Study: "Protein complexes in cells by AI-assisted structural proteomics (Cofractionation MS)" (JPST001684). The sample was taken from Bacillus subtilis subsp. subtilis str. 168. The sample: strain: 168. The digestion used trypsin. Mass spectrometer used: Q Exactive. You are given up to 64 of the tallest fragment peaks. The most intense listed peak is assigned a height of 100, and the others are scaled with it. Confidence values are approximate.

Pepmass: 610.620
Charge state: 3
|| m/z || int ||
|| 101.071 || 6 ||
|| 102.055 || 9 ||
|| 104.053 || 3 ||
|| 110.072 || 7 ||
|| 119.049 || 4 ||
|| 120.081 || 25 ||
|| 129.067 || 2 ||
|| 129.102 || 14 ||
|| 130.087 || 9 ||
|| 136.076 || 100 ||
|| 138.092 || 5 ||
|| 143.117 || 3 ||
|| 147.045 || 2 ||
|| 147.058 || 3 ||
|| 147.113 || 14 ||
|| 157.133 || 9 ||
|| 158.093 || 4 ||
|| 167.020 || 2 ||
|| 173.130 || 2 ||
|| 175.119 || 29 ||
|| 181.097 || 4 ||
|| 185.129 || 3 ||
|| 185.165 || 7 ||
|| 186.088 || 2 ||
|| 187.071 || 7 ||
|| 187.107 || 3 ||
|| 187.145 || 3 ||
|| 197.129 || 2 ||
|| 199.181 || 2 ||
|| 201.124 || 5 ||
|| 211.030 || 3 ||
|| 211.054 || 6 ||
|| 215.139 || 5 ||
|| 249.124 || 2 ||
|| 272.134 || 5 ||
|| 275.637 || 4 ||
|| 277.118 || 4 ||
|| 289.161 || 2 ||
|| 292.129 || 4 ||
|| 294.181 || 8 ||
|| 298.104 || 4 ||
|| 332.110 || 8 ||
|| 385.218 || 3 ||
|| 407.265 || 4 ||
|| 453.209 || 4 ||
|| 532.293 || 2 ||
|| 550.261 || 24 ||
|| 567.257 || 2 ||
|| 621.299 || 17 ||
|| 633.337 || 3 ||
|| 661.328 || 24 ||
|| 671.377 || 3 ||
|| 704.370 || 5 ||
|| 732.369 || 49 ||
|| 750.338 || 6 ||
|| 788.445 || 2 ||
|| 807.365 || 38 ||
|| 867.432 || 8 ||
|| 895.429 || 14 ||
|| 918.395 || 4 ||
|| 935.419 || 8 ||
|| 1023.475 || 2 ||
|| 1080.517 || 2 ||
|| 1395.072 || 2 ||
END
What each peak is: 136.076 = Imm-Y, 732.369 = b6, 807.365 = y7, 175.119 = y1, 120.081 = Imm-F, 550.261 = y4, 661.328 = b5, 621.299 = y5, 895.429 = b7, 102.055 = Imm-E, 867.432 = a7, 935.419 = y8, 187.071 = int(GE), 101.071 = Imm-Q, 750.338 = y6, 272.134 = b2, 704.370 = a6, 292.129 = int(YQ), 158.093 = y1-NH3, 918.395 = y8-NH3, 453.209 = y3, 277.118 = int(FE), 275.637 = y4(2+), 633.337 = a5, 385.218 = b3, 532.293 = b4, 1080.517 = b9, 249.124 = int(FE-CO), 186.088 = int(QG), 1023.475 = b8
Peptide: RDIFEAYQGEAPYDR
How sure: very high, 99%
Next best: nothing close
Modified residues: none | Formula: C81H116N22O27 | Monoisotopic mass: 1828.8380 Da | Bond coverage: 12 of 14 | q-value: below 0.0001 | Protein match: Uncharacterized aminotransferase YhxA (yhxA, P33189) | Position in protein: 299-313 | Species: Bacillus subtilis | Measured neutral mass: 1828.838 Da | Residues the ladder does not order: R1-D2, Y13-D14